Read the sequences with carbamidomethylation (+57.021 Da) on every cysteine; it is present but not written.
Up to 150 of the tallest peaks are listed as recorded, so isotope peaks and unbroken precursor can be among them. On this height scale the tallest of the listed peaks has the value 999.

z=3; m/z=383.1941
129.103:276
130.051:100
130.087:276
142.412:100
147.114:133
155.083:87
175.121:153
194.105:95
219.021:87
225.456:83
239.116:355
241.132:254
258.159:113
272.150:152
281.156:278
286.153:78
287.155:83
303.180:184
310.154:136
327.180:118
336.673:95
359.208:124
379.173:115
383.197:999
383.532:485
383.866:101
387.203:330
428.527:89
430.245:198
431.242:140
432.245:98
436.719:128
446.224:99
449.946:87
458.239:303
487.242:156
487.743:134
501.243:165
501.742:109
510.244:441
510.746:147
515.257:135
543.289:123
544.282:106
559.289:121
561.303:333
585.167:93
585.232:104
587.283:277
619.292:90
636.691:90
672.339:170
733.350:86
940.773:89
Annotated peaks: 147.11 y(1)+; 561.30 y(4)+; 281.16 y(4)++; 258.16 b(2)+; 387.20 b(3)+; 194.11 b(3)++; 458.24 b(4)+; 587.28 b(5)+; 436.72 b(7)++; 501.24 b(8)++; 129.10 y(1)-H2O+; 130.09 y(1)-NH3+; 543.29 y(4)-H2O+; 544.28 y(4)-NH3+; 272.15 y(4)-H2O++; 672.34 y(5)-H2O+; 336.67 y(5)-H2O++; 515.26 y(8)-NH3++; 241.13 b(2)-NH3+; 359.21 a(3)+; 430.25 a(4)+; 559.29 a(5)+; 383.20 p+++; 286.15 int RE; 383.53 p+++ isotope; 383.87 p+++ 2nd isotope; 501.74 b(8)++ isotope
Call: TREAEEREK
Confidence: 0.98
Precursor mass error: -2.1 ppm
From protein: FACT complex subunit (LOC113504542, A0A7E5WQQ8)
Precursor neutral mass: 1146.560 Da

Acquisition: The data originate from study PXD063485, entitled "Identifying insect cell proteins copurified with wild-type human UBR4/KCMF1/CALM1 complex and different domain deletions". Organism of origin: Trichoplusia ni. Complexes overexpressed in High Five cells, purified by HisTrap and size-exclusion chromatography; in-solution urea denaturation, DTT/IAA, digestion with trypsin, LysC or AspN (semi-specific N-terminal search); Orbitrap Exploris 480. Experimental condition: strain: High Five cells; material: purified recombinant human UBR4/KCMF1/CALM1 complex with copurified insect proteins; extract: HisTrap affinity and size-exclusion purification. Proteolysis was carried out with trypsin. Fragmentation by HCD; spectra measured on Orbitrap Exploris 480.